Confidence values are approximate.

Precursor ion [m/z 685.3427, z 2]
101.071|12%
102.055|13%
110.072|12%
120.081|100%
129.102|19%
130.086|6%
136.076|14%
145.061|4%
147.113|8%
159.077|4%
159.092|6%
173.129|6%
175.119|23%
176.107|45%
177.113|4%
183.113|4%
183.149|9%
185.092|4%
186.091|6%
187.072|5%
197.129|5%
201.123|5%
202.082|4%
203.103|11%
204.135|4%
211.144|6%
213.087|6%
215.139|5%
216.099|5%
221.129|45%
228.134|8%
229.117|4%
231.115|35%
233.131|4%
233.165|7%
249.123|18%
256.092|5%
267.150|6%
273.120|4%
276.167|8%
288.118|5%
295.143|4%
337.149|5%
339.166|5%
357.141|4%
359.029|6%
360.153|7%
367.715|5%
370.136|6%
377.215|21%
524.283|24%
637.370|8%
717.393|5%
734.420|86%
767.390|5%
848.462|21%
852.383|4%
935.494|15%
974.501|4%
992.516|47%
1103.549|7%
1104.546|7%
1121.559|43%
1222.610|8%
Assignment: FTEGSNPLFTTR, probability 0.99
PTMs: none
Molecular formula: C61H92N16O20
Share of listed intensity explained: 71%
Protein: Translocation protein SEC62 (Trp1, Q9VL49)
Position in protein: 82-93
Precursor neutral mass: 1368.671 Da
Residues the ladder does not order: none
Interpreted peaks: 102.055: imm. E, 120.081: imm. F, 145.061: int(GS), 159.077: int(EG-CO), 175.119: y1, 183.149: int(PL-CO), 185.092: int(TT-H2O), 187.072: int(EG), 202.082: int(SN), 203.103: int(TT), 211.144: int(PL), 221.129: a2, 231.115: b2-H2O, 249.123: b2, 276.167: y2, 288.118: int(TEG), 360.153: b3-H2O, 367.715: y6^2, 377.215: y3, 524.283: y4, 637.370: y5, 717.393: y6-NH3, 734.420: y6, 848.462: y7, 935.494: y8, 974.501: y9-H2O, 992.516: y9, 1103.549: y10-H2O, 1104.546: y10-H2O isotope, 1121.559: y10, 1222.610: y11

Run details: Sample: Drosophila melanogaster. Proteolysis was carried out with trypsin. Fragment spectra were generated by HCD and measured on Q Exactive.